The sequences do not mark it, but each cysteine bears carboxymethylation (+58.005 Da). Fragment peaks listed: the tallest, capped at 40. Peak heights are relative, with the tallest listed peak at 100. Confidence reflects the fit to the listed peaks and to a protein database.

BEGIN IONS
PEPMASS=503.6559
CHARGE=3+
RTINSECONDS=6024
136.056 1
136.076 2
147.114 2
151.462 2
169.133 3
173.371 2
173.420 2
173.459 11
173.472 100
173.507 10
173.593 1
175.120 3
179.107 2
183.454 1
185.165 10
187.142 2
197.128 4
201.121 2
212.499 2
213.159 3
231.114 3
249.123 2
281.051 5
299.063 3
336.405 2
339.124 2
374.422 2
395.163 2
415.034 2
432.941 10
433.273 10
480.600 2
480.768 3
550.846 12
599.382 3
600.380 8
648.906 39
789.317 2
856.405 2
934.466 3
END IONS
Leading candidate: IVPVEITISLLRR
P(correct): 90%
Also possible: none
Modifications: none
Elemental formula: C69H125N19O18
Monoisotopic mass: 1507.9450 Da
Precursor error: +0.6 ppm
Intensity explained: 34%
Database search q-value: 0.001
Peak annotations: 648.906 y(11)++ | 550.846 y(9)++ | 433.273 y(11)+++ isotope | 185.165 a(2)+ | 432.941 y(11)+++ | 600.380 y(10)++ | 175.120 y(1)+ | 213.159 b(2)+

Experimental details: Origin (species): Sus scrofa. Sample conditions: material: vocal fold; treatment: decellularized. Peptides were produced with trypsin as the protease. Note that the instrument was Orbitrap Fusion.